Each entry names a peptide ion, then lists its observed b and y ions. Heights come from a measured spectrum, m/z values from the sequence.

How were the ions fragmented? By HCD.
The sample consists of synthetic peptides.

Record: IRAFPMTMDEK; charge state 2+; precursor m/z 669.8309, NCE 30
1) Peak: 147.113, Intensity: 500 y1
2) Peak: 270.192, Intensity: 40 b2
3) Peak: 276.155, Intensity: 549 y2
4) Peak: 341.230, Intensity: 30 b3
5) Peak: 391.182, Intensity: 250 y3
6) Peak: 488.298, Intensity: 260 b4
7) Peak: 522.223, Intensity: 100 y4
8) Peak: 532.257, Intensity: 30 b9^2
9) Peak: 623.271, Intensity: 90 y5
10) Peak: 716.391, Intensity: 160 b6
11) Peak: 817.439, Intensity: 190 b7
12) Peak: 851.364, Intensity: 150 y7
13) Peak: 948.479, Intensity: 170 b8
14) Peak: 1063.506, Intensity: 999 b9
15) Peak: 1069.469, Intensity: 40 y9
16) Peak: 1192.549, Intensity: 220 b10

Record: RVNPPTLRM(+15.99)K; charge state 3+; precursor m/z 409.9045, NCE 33
1) Peak: 147.113, Intensity: 30 y1
2) Peak: 256.177, Intensity: 90 b2
3) Peak: 370.220, Intensity: 999 b3
4) Peak: 381.221, Intensity: 30 y6^2
5) Peak: 429.747, Intensity: 30 y7^2
6) Peak: 450.249, Intensity: 30 y3
7) Peak: 467.272, Intensity: 20 b4
8) Peak: 467.783, Intensity: 30 b8^2
9) Peak: 563.333, Intensity: 50 y4
10) Peak: 564.325, Intensity: 10 b5
11) Peak: 664.381, Intensity: 100 y5
12) Peak: 665.373, Intensity: 40 b6
13) Peak: 761.434, Intensity: 110 y6

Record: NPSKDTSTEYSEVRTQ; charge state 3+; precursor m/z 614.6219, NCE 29
1) Peak: 147.076, Intensity: 50 y1
2) Peak: 212.103, Intensity: 80 b2
3) Peak: 248.124, Intensity: 30 y2
4) Peak: 299.135, Intensity: 20 b3
5) Peak: 404.225, Intensity: 140 y3
6) Peak: 416.196, Intensity: 10 b8^2
7) Peak: 427.230, Intensity: 10 b4
8) Peak: 441.719, Intensity: 80 y7^2
9) Peak: 480.717, Intensity: 100 b9^2
10) Peak: 503.294, Intensity: 450 y4
11) Peak: 542.257, Intensity: 20 b5
12) Peak: 562.249, Intensity: 40 b10^2
13) Peak: 605.765, Intensity: 20 b11^2
14) Peak: 632.336, Intensity: 400 y5
15) Peak: 643.305, Intensity: 30 b6
16) Peak: 719.368, Intensity: 999 y6
17) Peak: 730.337, Intensity: 50 b7
18) Peak: 772.365, Intensity: 30 y13^2
19) Peak: 797.871, Intensity: 30 b14^2
20) Peak: 815.881, Intensity: 50 y14^2
21) Peak: 831.384, Intensity: 60 b8
22) Peak: 848.395, Intensity: 20 b15^2
23) Peak: 864.408, Intensity: 80 y15^2
24) Peak: 882.432, Intensity: 569 y7
25) Peak: 960.427, Intensity: 220 b9
26) Peak: 1011.474, Intensity: 120 y8
27) Peak: 1112.522, Intensity: 20 y9
28) Peak: 1123.490, Intensity: 30 b10

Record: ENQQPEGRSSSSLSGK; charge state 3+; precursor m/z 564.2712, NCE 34
1) Peak: 147.113, Intensity: 40 y1
2) Peak: 204.134, Intensity: 80 y2
3) Peak: 244.093, Intensity: 20 b2
4) Peak: 291.166, Intensity: 90 y3
5) Peak: 372.151, Intensity: 30 b3
6) Peak: 404.250, Intensity: 10 y4
7) Peak: 483.254, Intensity: 130 y10^2
8) Peak: 491.282, Intensity: 10 y5
9) Peak: 547.775, Intensity: 40 y11^2
10) Peak: 596.302, Intensity: 999 y12^2
11) Peak: 660.331, Intensity: 60 y13^2
12) Peak: 724.360, Intensity: 40 y14^2
13) Peak: 752.378, Intensity: 10 y8
14) Peak: 781.382, Intensity: 10 y15^2
15) Peak: 965.501, Intensity: 10 y10
16) Peak: 1191.596, Intensity: 40 y12

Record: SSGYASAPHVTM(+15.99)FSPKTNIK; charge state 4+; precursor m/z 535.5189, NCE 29
1) Peak: 147.113, Intensity: 170 y1
2) Peak: 175.071, Intensity: 500 b2
3) Peak: 232.093, Intensity: 60 b3
4) Peak: 260.197, Intensity: 50 y2
5) Peak: 350.721, Intensity: 90 y6^2
6) Peak: 374.240, Intensity: 20 y3
7) Peak: 395.156, Intensity: 30 b4
8) Peak: 473.587, Intensity: 100 y12^3
9) Peak: 475.287, Intensity: 50 y4
10) Peak: 505.938, Intensity: 539 y13^3
11) Peak: 529.617, Intensity: 180 y14^3
12) Peak: 558.628, Intensity: 330 y15^3
13) Peak: 582.307, Intensity: 719 y16^3
14) Peak: 591.813, Intensity: 130 y10^2
15) Peak: 636.661, Intensity: 250 y17^3
16) Peak: 641.347, Intensity: 130 y11^2
17) Peak: 655.668, Intensity: 460 y18^3
18) Peak: 684.679, Intensity: 90 y19^3
19) Peak: 700.435, Intensity: 240 y6
20) Peak: 709.877, Intensity: 170 y12^2
21) Peak: 758.403, Intensity: 999 y13^2
22) Peak: 787.467, Intensity: 50 y7
23) Peak: 793.922, Intensity: 180 y14^2
24) Peak: 837.438, Intensity: 420 y15^2
25) Peak: 872.956, Intensity: 619 y16^2
26) Peak: 934.536, Intensity: 50 y8
27) Peak: 1182.619, Intensity: 90 y10

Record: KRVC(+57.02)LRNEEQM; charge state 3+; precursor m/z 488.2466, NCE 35
1) Peak: 150.058, Intensity: 310 y1
2) Peak: 278.117, Intensity: 20 y2
3) Peak: 285.203, Intensity: 10 b2
4) Peak: 407.247, Intensity: 40 b6^2
5) Peak: 464.269, Intensity: 80 b7^2
6) Peak: 528.790, Intensity: 300 b8^2
7) Peak: 593.311, Intensity: 999 b9^2
8) Peak: 657.341, Intensity: 360 b10^2

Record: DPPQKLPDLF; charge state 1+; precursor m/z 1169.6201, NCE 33
1) Peak: 213.087, Intensity: 324 b2
2) Peak: 279.170, Intensity: 40 y2
3) Peak: 310.140, Intensity: 175 b3
4) Peak: 438.198, Intensity: 297 b4
5) Peak: 491.250, Intensity: 230 y4
6) Peak: 566.293, Intensity: 230 b5
7) Peak: 604.334, Intensity: 135 y5
8) Peak: 679.377, Intensity: 837 b6
9) Peak: 732.429, Intensity: 175 y6
10) Peak: 776.430, Intensity: 270 b7
11) Peak: 957.540, Intensity: 135 y8
12) Peak: 1004.541, Intensity: 67 b9
13) Peak: 1054.593, Intensity: 999 y9

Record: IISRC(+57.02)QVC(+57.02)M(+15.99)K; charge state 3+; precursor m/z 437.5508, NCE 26
1) Peak: 147.113, Intensity: 30 y1
2) Peak: 227.175, Intensity: 50 b2
3) Peak: 294.148, Intensity: 20 y2
4) Peak: 454.179, Intensity: 40 y3
5) Peak: 499.222, Intensity: 10 y7^2
6) Peak: 542.738, Intensity: 999 y8^2
7) Peak: 553.247, Intensity: 20 y4
8) Peak: 599.280, Intensity: 500 y9^2

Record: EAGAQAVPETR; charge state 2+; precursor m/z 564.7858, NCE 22
1) Peak: 201.087, Intensity: 30 b2
2) Peak: 258.108, Intensity: 30 b3
3) Peak: 276.167, Intensity: 40 y2
4) Peak: 329.146, Intensity: 70 b4
5) Peak: 400.717, Intensity: 50 y7^2
6) Peak: 436.235, Intensity: 10 y8^2
7) Peak: 457.204, Intensity: 70 b5
8) Peak: 464.746, Intensity: 30 y9^2
9) Peak: 500.265, Intensity: 20 y10^2
10) Peak: 502.262, Intensity: 999 y4
11) Peak: 528.241, Intensity: 70 b6
12) Peak: 601.330, Intensity: 200 y5
13) Peak: 627.310, Intensity: 170 b7
14) Peak: 672.367, Intensity: 260 y6
15) Peak: 800.426, Intensity: 120 y7
16) Peak: 871.463, Intensity: 10 y8
17) Peak: 928.485, Intensity: 40 y9

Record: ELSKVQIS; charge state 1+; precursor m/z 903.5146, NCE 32
1) Peak: 243.134, Intensity: 140 b2
2) Peak: 330.166, Intensity: 190 b3
3) Peak: 458.261, Intensity: 260 b4
4) Peak: 557.329, Intensity: 999 b5
5) Peak: 574.356, Intensity: 220 y5
6) Peak: 661.388, Intensity: 230 y6
7) Peak: 685.388, Intensity: 559 b6
8) Peak: 798.472, Intensity: 450 b7

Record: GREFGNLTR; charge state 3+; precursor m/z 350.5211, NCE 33
1) Peak: 172.090, Intensity: 20 b3^2
2) Peak: 175.119, Intensity: 639 y1
3) Peak: 195.129, Intensity: 10 y3^2
4) Peak: 214.130, Intensity: 360 b2
5) Peak: 276.167, Intensity: 999 y2
6) Peak: 343.172, Intensity: 549 b3
7) Peak: 389.251, Intensity: 529 y3
8) Peak: 490.241, Intensity: 150 b4
9) Peak: 503.294, Intensity: 200 y4
10) Peak: 547.262, Intensity: 360 b5
11) Peak: 560.315, Intensity: 70 y5
12) Peak: 661.305, Intensity: 260 b6